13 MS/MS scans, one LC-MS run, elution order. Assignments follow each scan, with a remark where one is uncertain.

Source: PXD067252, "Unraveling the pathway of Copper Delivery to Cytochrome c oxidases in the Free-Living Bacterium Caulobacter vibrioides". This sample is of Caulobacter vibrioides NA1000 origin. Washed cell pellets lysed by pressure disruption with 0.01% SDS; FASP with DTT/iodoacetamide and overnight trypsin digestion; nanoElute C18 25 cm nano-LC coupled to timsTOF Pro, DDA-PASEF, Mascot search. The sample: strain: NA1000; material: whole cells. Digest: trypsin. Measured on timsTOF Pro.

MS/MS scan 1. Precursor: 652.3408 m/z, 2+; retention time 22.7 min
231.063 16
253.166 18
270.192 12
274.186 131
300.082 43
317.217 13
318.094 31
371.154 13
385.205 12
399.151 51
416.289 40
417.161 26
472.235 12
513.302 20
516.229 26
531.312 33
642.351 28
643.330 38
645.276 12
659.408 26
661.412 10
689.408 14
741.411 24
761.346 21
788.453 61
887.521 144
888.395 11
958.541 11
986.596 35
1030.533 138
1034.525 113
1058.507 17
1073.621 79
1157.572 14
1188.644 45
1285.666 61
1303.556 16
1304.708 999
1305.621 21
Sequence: DDSVVEKDVAVK
Estimated confidence: 0.99
Calculated mass: 1302.6667 Da
Intensity explained: 32%
Taxon: Caulobacter vibrioides
Measured neutral mass: 1302.667 Da
Peptide ends: one end was not made by the enzyme
Order taken from the database: none
Identified fragments:
b2	231.063
b3-H2O	300.082
y3	317.217
b3	318.094
b4-H2O	399.151
y4	416.289
b4	417.161
y5-H2O	513.302
b5	516.229
y5	531.312
parent-H2O^2+	643.330
b6	645.276
y6	659.408
y7	788.453
y8	887.521
b8	888.395
y9	986.596
b10	1058.507
y10	1073.621
b11	1157.572
y11	1188.644

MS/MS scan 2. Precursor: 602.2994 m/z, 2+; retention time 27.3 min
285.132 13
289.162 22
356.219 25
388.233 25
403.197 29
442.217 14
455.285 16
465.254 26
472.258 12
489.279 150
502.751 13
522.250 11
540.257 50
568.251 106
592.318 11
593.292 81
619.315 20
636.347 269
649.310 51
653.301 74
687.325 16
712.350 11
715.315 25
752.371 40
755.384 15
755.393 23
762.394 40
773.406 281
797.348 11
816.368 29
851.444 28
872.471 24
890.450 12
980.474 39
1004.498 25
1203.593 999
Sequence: (-18.01)-EYGVHFTVNR
Estimated confidence: 0.70
Measured neutral mass: 1202.584 Da
Identified fragments:
y2	289.162
y3	388.233
y8^2+	465.254
y4-NH3	472.258
y4	489.279
a5	540.257
b5	568.251
parent-H2O^2+	593.292
y5-NH3	619.315
y5	636.347
a6	687.325
b6	715.315
y6-H2O	755.393
y6	773.406
b7	816.368
y7	872.471
parent	1203.593

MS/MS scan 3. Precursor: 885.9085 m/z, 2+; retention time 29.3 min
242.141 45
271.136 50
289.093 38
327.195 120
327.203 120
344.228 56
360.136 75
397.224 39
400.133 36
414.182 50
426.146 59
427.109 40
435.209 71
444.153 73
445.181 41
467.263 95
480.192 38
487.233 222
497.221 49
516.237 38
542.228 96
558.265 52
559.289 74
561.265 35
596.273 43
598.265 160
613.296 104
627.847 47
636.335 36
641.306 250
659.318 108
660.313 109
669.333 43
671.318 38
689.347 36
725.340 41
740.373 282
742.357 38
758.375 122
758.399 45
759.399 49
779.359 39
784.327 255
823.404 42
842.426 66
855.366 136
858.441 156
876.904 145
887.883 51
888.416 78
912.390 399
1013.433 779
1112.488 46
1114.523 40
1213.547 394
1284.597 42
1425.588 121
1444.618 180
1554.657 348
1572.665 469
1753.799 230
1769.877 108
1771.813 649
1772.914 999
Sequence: VVQC(+57.02)ATVTGAADYEMR
Estimated confidence: 0.99
Calculated mass: 1769.8077 Da
Intensity explained: 52%
Taxon: Caulobacter vibrioides
Measured neutral mass: 1769.802 Da
Peptide ends: one end was not made by the enzyme
Order taken from the database: A11-D12, E14-R16
Identified fragments:
b3	327.203
int QC(+57.02)A	360.136
y3	435.209
b4	487.233
b5	558.265
y4	598.265
b6-H2O	641.306
b6	659.318
b7-H2O	740.373
b7	758.375
y6	784.327
y7	855.366
parent-H2O^2+	876.904
y8	912.390
y9	1013.433
y10	1112.488
y11	1213.547
y12	1284.597
y13	1444.618
y14-H2O	1554.657
y14	1572.665

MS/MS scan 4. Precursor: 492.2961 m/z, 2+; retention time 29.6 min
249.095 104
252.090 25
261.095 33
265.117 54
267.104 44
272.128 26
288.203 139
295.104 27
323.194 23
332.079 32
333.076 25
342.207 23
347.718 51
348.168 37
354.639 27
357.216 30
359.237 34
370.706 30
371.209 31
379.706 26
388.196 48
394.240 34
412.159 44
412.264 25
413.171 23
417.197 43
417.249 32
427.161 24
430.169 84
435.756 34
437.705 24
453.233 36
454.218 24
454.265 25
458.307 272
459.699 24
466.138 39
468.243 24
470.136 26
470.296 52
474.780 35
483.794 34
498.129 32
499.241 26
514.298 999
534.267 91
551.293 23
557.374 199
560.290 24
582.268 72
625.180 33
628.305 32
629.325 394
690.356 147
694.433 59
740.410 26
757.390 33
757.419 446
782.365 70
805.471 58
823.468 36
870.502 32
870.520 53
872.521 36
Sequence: LLKDPEIR
Estimated confidence: 0.99
Calculated mass: 982.5811 Da
Intensity explained: 45%
Taxon: Caulobacter vibrioides
Measured neutral mass: 982.578 Da
Peptide ends: one end was not made by the enzyme
Order taken from the database: I7-R8
Identified fragments:
y2	288.203
y3	417.249
y7^2+	435.756
int LKDP	454.265
b4	470.296
y4	514.298
y5	629.325
y6	757.419
y7	870.502

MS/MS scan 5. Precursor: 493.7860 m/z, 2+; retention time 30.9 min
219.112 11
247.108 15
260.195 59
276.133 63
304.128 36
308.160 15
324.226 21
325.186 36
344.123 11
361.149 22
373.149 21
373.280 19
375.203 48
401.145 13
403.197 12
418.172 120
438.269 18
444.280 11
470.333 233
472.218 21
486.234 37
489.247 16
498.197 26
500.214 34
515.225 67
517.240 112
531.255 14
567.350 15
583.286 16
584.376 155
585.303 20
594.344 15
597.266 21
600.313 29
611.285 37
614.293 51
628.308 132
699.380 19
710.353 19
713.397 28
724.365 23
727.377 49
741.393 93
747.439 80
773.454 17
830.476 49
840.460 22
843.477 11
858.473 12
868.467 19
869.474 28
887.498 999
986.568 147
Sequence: VGT(-18.01)YNPLLK
Estimated confidence: 0.90
Calculated mass: 985.5597 Da
Intensity explained: 76%
Taxon: Caulobacter vibrioides
Measured neutral mass: 985.557 Da
Order taken from the database: none
Identified fragments:
int T(-18.01)Y-CO	219.112
int T(-18.01)Y	247.108
y2	260.195
int GT(-18.01)Y	304.128
int PLL	324.226
int NPL	325.186
int T(-18.01)YN	361.149
y3	373.280
a4	375.203
b4	403.197
int GT(-18.01)YN	418.172
int NPLL	438.269
y4	470.333
a5	489.247
b5-NH3	500.214
b5	517.240
y5-NH3	567.350
y5	584.376
b6-NH3	597.266
b6	614.293
a7	699.380
b7-NH3	710.353
b7	727.377
y6	747.439
y7	830.476
b8	840.460
y8	887.498
parent	986.568

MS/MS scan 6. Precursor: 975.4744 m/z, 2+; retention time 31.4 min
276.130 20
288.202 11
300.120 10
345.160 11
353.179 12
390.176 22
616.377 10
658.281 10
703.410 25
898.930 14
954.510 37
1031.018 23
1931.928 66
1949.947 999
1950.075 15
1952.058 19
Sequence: FQNLGDGTYNHSGSLAIR
Estimated confidence: 0.90
Calculated mass: 1948.9391 Da
Intensity explained: 85%
Taxon: Caulobacter vibrioides
Measured neutral mass: 1948.934 Da
Peptide ends: one end was not made by the enzyme
Order taken from the database: F1-N3, L4-Y9, N10-H11, G13-A16, I17-R18
Identified fragments:
y2	288.202
b3	390.176
y6	616.377
b6-NH3	658.281
y7	703.410
y9	954.510
parent	1949.947

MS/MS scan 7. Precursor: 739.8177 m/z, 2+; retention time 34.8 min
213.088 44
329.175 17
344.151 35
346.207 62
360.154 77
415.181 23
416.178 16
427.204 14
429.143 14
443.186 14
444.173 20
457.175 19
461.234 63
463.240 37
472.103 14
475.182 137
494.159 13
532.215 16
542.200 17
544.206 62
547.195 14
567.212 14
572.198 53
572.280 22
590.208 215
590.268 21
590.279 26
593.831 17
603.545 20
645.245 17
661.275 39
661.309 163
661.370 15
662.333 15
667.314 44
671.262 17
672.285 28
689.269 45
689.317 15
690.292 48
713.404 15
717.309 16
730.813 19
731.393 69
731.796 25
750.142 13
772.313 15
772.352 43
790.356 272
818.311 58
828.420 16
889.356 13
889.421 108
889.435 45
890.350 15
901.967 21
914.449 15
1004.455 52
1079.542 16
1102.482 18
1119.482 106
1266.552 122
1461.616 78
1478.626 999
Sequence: PDFDDVEAEDQAK
Estimated confidence: 0.99
Calculated mass: 1477.6209 Da
Intensity explained: 74%
Taxon: Caulobacter vibrioides
Measured neutral mass: 1477.621 Da
Peptide ends: one end was not made by the enzyme
Order taken from the database: P1-D2, Q11-K13
Identified fragments:
b2	213.088
y3-NH3	329.175
y3	346.207
b3	360.154
int DVEA	415.181
int AEDQ	444.173
b4-H2O	457.175
y4	461.234
b4	475.182
b5-H2O	572.198
b5	590.208
y5	590.279
y6	661.309
b6-H2O	671.262
b6	689.269
parent-H2O^2+	730.813
y7-H2O	772.352
y7	790.356
b7	818.311
b8	889.356
y8	889.421
y9	1004.455
y10	1119.482
y11	1266.552
parent	1478.626

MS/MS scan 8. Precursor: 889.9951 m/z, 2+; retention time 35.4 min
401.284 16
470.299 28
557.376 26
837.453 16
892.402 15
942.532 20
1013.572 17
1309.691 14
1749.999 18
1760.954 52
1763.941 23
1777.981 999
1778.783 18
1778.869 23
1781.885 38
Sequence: KLLDQ(-17.03)GQAGDNVGVLLR
Estimated confidence: 0.20
Runners-up: KLLDQGQ(-17.03)AGDNVGVLLR 0.20
Measured neutral mass: 1777.976 Da
Identified fragments (first sequence):
y3	401.284
b4	470.299
y5	557.376
b8	837.453
y9	942.532
y10	1013.572
y13	1309.691

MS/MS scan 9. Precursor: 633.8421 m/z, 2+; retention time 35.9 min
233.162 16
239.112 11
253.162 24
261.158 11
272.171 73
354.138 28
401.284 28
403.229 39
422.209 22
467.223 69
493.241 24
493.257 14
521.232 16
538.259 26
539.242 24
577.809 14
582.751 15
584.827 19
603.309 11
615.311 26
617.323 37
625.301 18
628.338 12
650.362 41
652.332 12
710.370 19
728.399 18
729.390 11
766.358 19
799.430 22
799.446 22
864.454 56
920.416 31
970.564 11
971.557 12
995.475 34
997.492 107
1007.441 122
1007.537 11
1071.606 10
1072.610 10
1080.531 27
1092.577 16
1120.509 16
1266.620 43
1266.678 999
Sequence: LRPPADVDLDR
Estimated confidence: 0.60
Measured neutral mass: 1265.670 Da
Identified fragments:
b2-NH3	253.162
y3	403.229
y5	617.323
b6	650.362
b8	864.454
y9	997.492
b10	1092.577
parent	1266.678

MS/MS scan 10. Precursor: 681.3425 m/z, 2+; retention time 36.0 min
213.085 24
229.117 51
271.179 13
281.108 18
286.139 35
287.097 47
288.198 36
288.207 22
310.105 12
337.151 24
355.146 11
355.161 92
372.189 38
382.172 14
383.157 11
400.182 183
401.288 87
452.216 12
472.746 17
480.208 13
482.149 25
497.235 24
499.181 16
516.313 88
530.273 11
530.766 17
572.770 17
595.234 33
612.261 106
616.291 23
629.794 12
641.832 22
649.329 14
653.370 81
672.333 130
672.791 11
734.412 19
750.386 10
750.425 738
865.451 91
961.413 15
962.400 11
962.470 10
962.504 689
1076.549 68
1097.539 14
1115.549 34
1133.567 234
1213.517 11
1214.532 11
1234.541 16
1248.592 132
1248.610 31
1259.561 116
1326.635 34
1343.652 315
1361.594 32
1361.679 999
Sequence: IDGNPDPHDILR
Estimated confidence: 0.99
Calculated mass: 1360.6735 Da
Intensity explained: 80%
Taxon: Caulobacter vibrioides
Measured neutral mass: 1360.670 Da
Peptide ends: one end was not made by the enzyme
Order taken from the database: I10-R12
Identified fragments:
int PD	213.085
b2	229.117
y2-NH3	271.179
b3	286.139
int DGN	287.097
a4	372.189
b4-H2O	382.172
b4-NH3	383.157
b4	400.182
y3	401.288
y8-H2O^2+	472.746
b5-NH3	480.208
b5	497.235
y4	516.313
b6-NH3	595.234
b6	612.261
y11-NH3^2+	616.291
y5	653.370
parent-H2O^2+	672.333
y6	750.425
y7	865.451
y8	962.504
y9	1076.549
y10-H2O	1115.549
y10	1133.567
y11	1248.592
parent	1361.679

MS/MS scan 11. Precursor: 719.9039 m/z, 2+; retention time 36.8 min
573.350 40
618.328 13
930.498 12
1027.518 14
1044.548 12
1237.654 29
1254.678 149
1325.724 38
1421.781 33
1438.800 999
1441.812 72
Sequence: IAPINIEDELRR
Estimated confidence: 0.90
Calculated mass: 1437.7940 Da
Intensity explained: 92%
Taxon: Caulobacter vibrioides
Measured neutral mass: 1437.793 Da
Peptide ends: one end was not made by the enzyme
Order taken from the database: P3-I4, I6-D8, E9-R12
Identified fragments:
y4	573.350
y7	930.498
y8-NH3	1027.518
y8	1044.548
y10-NH3	1237.654
y10	1254.678
y11	1325.724
parent	1438.800

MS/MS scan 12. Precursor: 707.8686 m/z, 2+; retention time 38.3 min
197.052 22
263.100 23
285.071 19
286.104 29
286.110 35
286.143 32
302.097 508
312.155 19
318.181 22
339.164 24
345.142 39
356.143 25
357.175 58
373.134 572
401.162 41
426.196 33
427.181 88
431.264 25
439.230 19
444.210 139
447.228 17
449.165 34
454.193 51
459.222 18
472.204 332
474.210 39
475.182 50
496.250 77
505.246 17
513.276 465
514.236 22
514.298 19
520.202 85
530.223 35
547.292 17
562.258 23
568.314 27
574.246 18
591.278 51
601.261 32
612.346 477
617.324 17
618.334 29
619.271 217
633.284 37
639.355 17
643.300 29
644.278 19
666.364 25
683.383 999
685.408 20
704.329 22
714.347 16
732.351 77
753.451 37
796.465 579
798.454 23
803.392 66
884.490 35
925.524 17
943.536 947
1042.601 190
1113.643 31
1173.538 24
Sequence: DADAVFIAVGTPT(-18.01)R
Estimated confidence: 0.45
Runners-up: DADAVFIAVGT(-18.01)PTR 0.45
Measured neutral mass: 1413.723 Da
Identified fragments (first sequence):
b3	302.097
int AVF	318.181
int GTPT(-18.01)	339.164
a4	345.142
int ADAV	357.175
b4	373.134
int AVFI	431.264
y4-NH3	439.230
a5	444.210
b5-H2O	454.193
b5	472.204
y5-NH3	496.250
y5	513.276
a6	591.278
b6-H2O	601.261
y6	612.346
b6	619.271
y7	683.383
b7-H2O	714.347
b7	732.351
y8	796.465
b8	803.392
y9-H2O	925.524
y9	943.536
y10	1042.601
y11	1113.643

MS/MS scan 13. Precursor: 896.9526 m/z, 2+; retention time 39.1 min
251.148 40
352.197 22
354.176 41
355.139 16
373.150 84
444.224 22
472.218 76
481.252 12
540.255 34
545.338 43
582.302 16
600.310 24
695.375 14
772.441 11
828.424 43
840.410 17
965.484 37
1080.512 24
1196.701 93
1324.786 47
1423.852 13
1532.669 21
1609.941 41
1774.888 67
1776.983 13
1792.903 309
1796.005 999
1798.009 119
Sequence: IHTFTIDPATGVWPTH
Estimated confidence: 0.90
Calculated mass: 1791.8944 Da
Intensity explained: 27%
Taxon: Caulobacter vibrioides
Measured neutral mass: 1791.891 Da
Peptide ends: one end was not made by the enzyme
Order taken from the database: F4-T5, P8-V12, P14-H16
Identified fragments:
b2	251.148
b3	352.197
y3	354.176
b4-H2O	481.252
y4	540.255
b5-H2O	582.302
b5	600.310
b7	828.424
y15^2+	840.410
y9	965.484
y10	1080.512
parent	1792.903